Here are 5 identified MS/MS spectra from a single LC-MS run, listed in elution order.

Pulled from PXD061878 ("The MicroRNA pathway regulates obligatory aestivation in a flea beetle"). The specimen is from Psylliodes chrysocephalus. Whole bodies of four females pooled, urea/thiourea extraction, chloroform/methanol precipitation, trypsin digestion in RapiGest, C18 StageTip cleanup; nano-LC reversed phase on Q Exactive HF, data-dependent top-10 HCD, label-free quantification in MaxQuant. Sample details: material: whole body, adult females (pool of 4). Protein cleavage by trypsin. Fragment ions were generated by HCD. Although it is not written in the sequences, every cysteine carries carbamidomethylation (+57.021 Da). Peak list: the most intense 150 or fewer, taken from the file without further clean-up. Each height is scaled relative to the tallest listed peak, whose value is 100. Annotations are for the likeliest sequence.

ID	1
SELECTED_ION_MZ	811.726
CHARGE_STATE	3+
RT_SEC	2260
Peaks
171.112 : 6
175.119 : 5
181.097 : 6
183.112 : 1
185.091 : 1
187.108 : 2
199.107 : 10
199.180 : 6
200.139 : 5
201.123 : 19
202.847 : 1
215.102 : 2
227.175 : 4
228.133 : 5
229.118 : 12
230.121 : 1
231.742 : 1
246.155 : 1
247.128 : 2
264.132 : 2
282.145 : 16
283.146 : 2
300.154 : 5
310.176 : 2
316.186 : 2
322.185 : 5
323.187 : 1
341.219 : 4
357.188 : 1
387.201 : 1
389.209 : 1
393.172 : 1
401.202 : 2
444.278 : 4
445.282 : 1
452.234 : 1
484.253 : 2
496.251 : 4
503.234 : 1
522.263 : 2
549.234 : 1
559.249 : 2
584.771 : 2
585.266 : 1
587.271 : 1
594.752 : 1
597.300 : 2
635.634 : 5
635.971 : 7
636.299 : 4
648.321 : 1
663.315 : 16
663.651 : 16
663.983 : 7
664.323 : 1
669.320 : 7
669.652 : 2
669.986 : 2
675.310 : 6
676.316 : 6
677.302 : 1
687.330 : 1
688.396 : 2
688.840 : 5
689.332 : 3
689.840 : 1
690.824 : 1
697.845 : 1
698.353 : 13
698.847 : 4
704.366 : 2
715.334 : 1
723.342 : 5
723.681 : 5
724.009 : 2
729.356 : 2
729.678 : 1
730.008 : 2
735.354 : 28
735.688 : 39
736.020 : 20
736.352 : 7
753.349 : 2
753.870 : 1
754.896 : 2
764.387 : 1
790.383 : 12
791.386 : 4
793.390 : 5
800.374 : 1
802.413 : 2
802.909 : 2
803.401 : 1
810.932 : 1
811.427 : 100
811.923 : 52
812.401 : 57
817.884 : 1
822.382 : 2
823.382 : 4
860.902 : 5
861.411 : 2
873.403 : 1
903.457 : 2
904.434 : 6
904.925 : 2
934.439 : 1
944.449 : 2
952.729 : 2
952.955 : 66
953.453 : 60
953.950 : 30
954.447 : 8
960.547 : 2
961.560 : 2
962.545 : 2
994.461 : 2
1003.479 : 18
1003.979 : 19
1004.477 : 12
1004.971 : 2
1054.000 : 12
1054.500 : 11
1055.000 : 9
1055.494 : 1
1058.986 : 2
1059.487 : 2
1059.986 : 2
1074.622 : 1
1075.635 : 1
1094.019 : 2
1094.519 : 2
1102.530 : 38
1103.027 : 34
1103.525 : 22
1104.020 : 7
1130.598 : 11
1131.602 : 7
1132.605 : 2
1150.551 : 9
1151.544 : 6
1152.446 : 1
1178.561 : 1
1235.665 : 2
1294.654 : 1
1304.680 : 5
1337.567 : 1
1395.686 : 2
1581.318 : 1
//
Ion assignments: y1 175.119 | y2 322.185 | y4 522.263 | y6 764.387 | y9 1178.561 | y11 2+ 688.840 | y12 2+ 753.349 | y14 2+ 860.902 | y15 2+ 904.434 | y16 2+ 952.955 | y17 2+ 1003.479 | y18 2+ 1054.000 | y19 2+ 1102.530 | y19 3+ 735.354 | b2 229.118 | y8-NH3 2+ 503.234 | y16-NH3 2+ 944.449 | y17-H2O 2+ 994.461 | y19-NH3 2+ 1094.019 | a2 201.123 | internal PT-CO 171.112 | internal PT-H2O 181.097 | internal PS 185.091 | internal PT 199.107 | internal PTT-H2O 282.145 | internal PTT 300.154 | internal TRE 387.201 | internal EPTR 484.253 | b2 M+1 230.121 | internal PTT-H2O M+1 283.146 | y2 M+1 323.187 | y19 3+ M+1 735.688 | y19 3+ M+2 736.020 | y19 3+ M+3 736.352 | y14 2+ M+1 861.411 | y16 2+ M+1 953.453 | y16 2+ M+2 953.950 | y16 2+ M+3 954.447 | y17 2+ M+1 1003.979 | y17 2+ M+2 1004.477 | y17 2+ M+3 1004.971 | y18 2+ M+1 1054.500 | y18 2+ M+2 1055.000 | y18 2+ M+3 1055.494 | y19-NH3 2+ M+1 1094.519 | y19 2+ M+1 1103.027 | y19 2+ M+2 1103.525 | y19 2+ M+3 1104.020
Peptide: VEPTTPSSQEPTREELEAEFR at M+1, probability 99%

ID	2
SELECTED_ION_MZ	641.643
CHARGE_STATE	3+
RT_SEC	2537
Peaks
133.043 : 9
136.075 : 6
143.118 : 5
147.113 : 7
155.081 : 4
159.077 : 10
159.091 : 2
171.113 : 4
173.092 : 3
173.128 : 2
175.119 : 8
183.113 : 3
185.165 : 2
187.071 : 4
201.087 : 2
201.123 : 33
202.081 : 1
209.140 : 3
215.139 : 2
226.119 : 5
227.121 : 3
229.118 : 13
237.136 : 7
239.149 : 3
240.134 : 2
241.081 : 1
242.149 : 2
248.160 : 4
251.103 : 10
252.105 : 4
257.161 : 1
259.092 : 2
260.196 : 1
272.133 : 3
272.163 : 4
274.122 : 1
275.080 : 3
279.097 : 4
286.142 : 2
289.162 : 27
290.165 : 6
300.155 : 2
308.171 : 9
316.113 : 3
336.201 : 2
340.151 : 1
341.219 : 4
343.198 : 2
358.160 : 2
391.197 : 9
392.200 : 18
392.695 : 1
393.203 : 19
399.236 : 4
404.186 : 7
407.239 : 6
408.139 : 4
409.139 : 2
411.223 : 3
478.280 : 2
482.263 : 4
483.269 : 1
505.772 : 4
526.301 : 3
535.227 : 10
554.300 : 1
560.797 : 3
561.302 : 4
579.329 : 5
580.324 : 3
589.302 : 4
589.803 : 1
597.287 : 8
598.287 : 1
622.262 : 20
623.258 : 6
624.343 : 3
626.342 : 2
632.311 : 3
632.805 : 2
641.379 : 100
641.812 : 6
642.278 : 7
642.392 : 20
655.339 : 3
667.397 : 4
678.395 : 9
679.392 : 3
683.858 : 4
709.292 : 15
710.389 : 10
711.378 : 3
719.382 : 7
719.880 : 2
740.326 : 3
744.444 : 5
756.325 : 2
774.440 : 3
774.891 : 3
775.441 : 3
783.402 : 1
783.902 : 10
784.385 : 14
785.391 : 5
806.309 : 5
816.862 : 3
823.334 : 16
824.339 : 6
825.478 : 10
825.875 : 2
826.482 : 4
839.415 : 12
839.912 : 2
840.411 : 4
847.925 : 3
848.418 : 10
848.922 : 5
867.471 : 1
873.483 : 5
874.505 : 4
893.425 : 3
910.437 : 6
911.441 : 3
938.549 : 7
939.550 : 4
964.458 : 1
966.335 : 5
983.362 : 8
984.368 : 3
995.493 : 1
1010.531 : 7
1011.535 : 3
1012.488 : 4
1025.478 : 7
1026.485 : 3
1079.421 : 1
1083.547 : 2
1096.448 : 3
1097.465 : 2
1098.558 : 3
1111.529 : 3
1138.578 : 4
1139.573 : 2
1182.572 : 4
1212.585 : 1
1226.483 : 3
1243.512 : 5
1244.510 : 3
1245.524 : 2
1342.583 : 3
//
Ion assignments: y1 175.119 | y2 289.162 | y3 404.186 | y4 535.227 | y5 622.262 | y6 709.292 | y7 823.334 | y8 983.362 | y9 1096.448 | y10 1243.512 | y11 1342.583 | y12 2+ 740.326 | y16 2+ 910.437 | b2 159.077 | b3 272.163 | b4 343.198 | b6 579.329 | b7 678.395 | b9 938.549 | b10 1098.558 | y2-NH3 272.133 | y7-NH3 806.309 | y8-NH3 966.335 | y9-NH3 1079.421 | y10-NH3 1226.483 | y14-NH3 2+ 816.862 | internal GIA 242.149 | internal AVH 308.171 | internal VHV 336.201 | internal GIAV 341.219 | internal AVHV 407.239 | internal VHVF 483.269 | imm C(cam) 133.043 | y2 M+1 290.165 | b7 M+1 679.392 | y7 M+1 824.339 | b9 M+1 939.550 | y8 M+1 984.368 | y10 M+1 1244.510
Peptide: TGIAVHVFLCNSSMDNR at M+2, probability 99%

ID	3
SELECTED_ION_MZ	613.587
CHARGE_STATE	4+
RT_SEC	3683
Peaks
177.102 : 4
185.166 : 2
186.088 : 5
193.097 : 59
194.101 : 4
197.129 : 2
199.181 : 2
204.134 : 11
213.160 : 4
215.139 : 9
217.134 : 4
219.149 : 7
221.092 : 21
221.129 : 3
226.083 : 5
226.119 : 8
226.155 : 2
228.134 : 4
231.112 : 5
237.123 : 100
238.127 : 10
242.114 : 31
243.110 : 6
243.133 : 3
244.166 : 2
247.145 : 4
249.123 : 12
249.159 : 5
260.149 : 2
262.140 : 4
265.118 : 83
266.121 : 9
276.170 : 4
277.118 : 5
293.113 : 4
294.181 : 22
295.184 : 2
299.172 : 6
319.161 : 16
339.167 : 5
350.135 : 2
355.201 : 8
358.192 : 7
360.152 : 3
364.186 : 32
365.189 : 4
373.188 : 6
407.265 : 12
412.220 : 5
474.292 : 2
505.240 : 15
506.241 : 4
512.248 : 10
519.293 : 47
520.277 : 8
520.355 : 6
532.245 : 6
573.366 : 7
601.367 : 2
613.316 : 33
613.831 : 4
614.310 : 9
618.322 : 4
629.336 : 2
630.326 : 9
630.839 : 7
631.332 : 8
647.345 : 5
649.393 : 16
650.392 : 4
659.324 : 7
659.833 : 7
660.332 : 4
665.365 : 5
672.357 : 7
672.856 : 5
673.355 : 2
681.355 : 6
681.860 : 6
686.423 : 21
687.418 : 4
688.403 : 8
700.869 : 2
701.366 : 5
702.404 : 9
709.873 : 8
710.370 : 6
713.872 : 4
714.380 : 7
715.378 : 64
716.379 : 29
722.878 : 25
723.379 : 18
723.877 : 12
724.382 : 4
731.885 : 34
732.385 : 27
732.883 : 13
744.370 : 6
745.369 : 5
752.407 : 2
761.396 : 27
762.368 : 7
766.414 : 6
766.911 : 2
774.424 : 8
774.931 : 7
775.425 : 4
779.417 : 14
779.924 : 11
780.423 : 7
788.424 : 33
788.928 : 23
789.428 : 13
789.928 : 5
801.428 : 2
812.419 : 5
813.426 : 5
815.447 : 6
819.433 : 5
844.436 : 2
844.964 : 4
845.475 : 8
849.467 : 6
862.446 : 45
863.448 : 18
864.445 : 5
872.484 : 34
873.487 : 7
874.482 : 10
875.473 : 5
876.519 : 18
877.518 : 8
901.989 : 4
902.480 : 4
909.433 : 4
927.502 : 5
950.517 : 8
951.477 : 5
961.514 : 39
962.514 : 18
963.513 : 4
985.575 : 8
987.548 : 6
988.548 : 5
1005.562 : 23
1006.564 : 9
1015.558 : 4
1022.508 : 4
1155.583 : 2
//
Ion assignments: y2 294.181 | y4 519.293 | y4 2+ 260.149 | y5 647.345 | y6 761.396 | y7 874.482 | y8 987.548 | y19 3+ 774.424 | b2 226.155 | b8 927.502 | b10 2+ 630.839 | b11 2+ 681.355 | b12 2+ 731.885 | b13 2+ 788.424 | b14 2+ 844.964 | b15 2+ 901.989 | y2-H2O 276.170 | y5-NH3 630.326 | y6-NH3 744.370 | b11-H2O 2+ 672.357 | b12-H2O 2+ 722.878 | b13-H2O 2+ 779.417 | internal PQF 373.188 | y2 M+1 295.184 | y5-NH3 M+1 631.332 | b11-H2O 2+ M+1 672.856 | b11-H2O 2+ M+2 673.355 | b11 2+ M+1 681.860 | b12-H2O 2+ M+1 723.379 | b12-H2O 2+ M+2 723.877 | b12-H2O 2+ M+3 724.382 | b12 2+ M+1 732.385 | b12 2+ M+2 732.883 | y6-NH3 M+1 745.369 | b13-H2O 2+ M+1 779.924 | b13-H2O 2+ M+2 780.423 | b13 2+ M+1 788.928 | b13 2+ M+2 789.428 | b13 2+ M+3 789.928 | y8 M+1 988.548
Peptide: KPFANVNRWFTTLINQPQFK at M+2, probability 99%

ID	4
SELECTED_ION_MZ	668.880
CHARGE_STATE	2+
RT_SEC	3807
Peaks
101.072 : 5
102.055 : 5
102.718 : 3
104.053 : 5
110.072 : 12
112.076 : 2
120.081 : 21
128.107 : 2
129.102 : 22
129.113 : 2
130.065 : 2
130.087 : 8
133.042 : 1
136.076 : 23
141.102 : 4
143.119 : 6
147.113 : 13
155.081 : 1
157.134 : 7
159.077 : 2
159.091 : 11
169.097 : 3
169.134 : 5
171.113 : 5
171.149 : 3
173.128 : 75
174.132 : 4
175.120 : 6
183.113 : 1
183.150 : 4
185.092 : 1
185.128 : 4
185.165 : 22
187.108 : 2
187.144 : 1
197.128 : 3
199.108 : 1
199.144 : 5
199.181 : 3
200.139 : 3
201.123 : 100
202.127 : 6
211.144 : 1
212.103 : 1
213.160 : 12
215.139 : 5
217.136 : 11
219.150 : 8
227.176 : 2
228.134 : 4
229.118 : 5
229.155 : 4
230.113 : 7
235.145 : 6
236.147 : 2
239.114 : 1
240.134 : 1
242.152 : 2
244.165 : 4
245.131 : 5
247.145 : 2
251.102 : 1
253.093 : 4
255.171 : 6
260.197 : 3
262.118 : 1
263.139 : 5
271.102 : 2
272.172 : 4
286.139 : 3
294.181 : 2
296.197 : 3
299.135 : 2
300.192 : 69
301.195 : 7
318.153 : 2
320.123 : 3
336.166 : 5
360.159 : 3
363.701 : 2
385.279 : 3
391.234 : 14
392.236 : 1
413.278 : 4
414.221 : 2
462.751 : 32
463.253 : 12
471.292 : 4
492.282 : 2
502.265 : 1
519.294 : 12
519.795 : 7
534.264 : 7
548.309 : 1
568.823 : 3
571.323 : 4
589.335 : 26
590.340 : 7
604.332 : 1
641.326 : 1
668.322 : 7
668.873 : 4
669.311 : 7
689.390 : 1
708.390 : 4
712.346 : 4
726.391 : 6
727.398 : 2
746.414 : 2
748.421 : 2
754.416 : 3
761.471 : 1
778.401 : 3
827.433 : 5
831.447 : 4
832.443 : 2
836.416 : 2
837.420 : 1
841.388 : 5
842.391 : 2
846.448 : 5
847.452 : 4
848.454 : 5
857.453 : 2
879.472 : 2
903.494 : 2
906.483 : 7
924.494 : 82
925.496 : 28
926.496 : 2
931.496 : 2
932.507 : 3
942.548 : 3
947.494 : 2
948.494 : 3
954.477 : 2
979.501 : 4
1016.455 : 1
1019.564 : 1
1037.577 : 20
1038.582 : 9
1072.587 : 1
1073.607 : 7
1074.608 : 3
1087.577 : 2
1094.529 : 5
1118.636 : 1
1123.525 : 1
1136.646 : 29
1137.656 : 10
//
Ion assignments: y1 147.113 | y2 294.181 | y3 391.234 | y4 492.282 | y5 589.335 | y6 726.391 | y6 2+ 363.701 | y7 827.433 | y7 2+ 414.221 | y8 924.494 | y8 2+ 462.751 | y9 1037.577 | y9 2+ 519.294 | y10 1136.646 | y10 2+ 568.823 | b2 201.123 | b3 300.192 | b4 413.278 | y1-H2O 129.102 | y1-NH3 130.087 | y5-H2O 571.323 | y6-H2O 708.390 | y8-H2O 906.483 | y9-H2O 1019.564 | y10-H2O 1118.636 | b2-H2O 183.113 | a2 173.128 | a4 385.279 | internal PT-CO 171.113 | internal VV-CO 171.149 | internal LP-CO 183.150 | internal VL-CO 185.165 | internal PT 199.108 | internal VV 199.144 | internal LP 211.144 | internal VL 213.160 | internal TH 239.114 | internal PF 245.131 | internal PTH-H2O 318.153 | internal PTH 336.166 | internal PTHPT 534.264 | imm H 110.072 | imm F 120.081 | a2 M+1 174.132 | b2 M+1 202.127 | b3 M+1 301.195 | y3 M+1 392.236 | y8 2+ M+1 463.253 | y9 2+ M+1 519.795 | y5 M+1 590.340 | y6 M+1 727.398 | y8 M+1 925.496 | y8 M+2 926.496 | y9 M+1 1038.582 | y10 M+1 1137.656
Peptide: TVVLPTHPTPFK, probability 90%

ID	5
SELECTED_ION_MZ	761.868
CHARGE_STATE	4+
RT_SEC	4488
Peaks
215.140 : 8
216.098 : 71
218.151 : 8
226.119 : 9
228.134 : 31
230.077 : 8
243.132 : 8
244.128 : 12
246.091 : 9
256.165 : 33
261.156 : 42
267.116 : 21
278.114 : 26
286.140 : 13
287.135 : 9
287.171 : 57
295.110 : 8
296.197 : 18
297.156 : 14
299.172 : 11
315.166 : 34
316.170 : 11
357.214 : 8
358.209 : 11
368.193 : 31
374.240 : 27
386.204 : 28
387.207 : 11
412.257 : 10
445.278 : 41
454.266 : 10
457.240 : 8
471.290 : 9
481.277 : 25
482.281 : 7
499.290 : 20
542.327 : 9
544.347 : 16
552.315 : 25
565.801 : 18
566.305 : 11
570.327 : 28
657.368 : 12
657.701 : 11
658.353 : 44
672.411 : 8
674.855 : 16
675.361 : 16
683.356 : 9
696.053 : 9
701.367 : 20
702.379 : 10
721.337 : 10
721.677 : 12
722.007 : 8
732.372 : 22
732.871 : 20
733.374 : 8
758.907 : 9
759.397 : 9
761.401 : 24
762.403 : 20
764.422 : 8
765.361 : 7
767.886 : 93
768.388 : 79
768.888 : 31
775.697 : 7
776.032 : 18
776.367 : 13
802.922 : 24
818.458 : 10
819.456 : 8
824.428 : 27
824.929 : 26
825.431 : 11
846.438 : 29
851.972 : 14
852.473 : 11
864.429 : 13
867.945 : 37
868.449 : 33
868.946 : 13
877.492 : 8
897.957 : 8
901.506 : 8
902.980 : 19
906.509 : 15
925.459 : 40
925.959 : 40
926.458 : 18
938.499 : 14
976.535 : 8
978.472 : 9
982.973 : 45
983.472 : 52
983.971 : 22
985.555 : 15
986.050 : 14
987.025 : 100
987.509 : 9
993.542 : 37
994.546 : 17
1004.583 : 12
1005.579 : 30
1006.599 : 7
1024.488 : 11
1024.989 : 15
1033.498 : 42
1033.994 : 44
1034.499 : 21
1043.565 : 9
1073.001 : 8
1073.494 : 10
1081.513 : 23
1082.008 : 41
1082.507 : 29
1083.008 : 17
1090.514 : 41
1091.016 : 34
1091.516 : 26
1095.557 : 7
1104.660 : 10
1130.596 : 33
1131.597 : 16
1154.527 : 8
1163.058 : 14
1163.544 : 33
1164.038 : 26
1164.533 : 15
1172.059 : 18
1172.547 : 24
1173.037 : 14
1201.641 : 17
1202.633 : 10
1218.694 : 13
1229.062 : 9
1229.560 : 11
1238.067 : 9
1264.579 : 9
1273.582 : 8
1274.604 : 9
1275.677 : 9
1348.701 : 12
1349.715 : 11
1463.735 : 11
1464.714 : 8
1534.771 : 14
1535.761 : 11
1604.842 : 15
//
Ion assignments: y2 261.156 | y3 374.240 | y4 445.278 | y5 544.347 | y6 672.411 | y8 906.509 | y9 993.542 | y10 1130.596 | y10 2+ 565.801 | y11 1201.641 | y12 1348.701 | y12 2+ 674.855 | y13 1463.735 | y13 2+ 732.372 | y14 1534.771 | y14 2+ 767.886 | y15 2+ 824.428 | y16 2+ 867.945 | y17 2+ 925.459 | y18 2+ 982.973 | y19 2+ 1033.498 | y20 2+ 1090.514 | y21 2+ 1172.059 | b3 216.098 | b4 315.166 | b5 386.204 | b6 499.290 | b7 570.327 | b8 701.367 | b9 864.429 | b10 978.472 | y2-NH3 244.128 | y3-NH3 357.214 | y19-H2O 2+ 1024.488 | y20-H2O 2+ 1081.513 | y20-NH3 2+ 1082.008 | y21-NH3 2+ 1163.544 | y23-NH3 2+ 1264.579 | b4-H2O 297.156 | b5-H2O 368.193 | b6-H2O 481.277 | b7-H2O 552.315 | b8-H2O 683.356 | a4 287.171 | a5 358.209 | a6 471.290 | a7 542.327 | internal QV 228.134 | internal ALA 256.165 | internal MY-CO 267.116 | internal YN 278.114 | internal MY 295.110 | internal QVA 299.172 | internal LAM 316.170 | internal ALAM 387.207 | internal QVAL 412.257 | b6-H2O M+1 482.281 | y10 2+ M+1 566.305 | y12 2+ M+1 675.361 | y13 2+ M+1 732.871 | y13 2+ M+2 733.374 | y14 2+ M+1 768.388 | y14 2+ M+2 768.888 | y15 2+ M+1 824.929 | y15 2+ M+2 825.431 | y16 2+ M+1 868.449 | y16 2+ M+2 868.946 | y17 2+ M+1 925.959 | y17 2+ M+2 926.458 | y18 2+ M+1 983.472 | y18 2+ M+2 983.971 | y9 M+1 994.546 | y19-H2O 2+ M+1 1024.989 | y19 2+ M+1 1033.994 | y19 2+ M+2 1034.499 | y20-NH3 2+ M+1 1082.507 | y20-NH3 2+ M+2 1083.008 | y20 2+ M+1 1091.016 | y20 2+ M+2 1091.516 | y10 M+1 1131.597 | y21-NH3 2+ M+1 1164.038 | y21-NH3 2+ M+2 1164.533 | y12 M+1 1349.715
Peptide: SAGVALAMYNTDDSIADFAHSSFQVALNK at M+1, probability 99%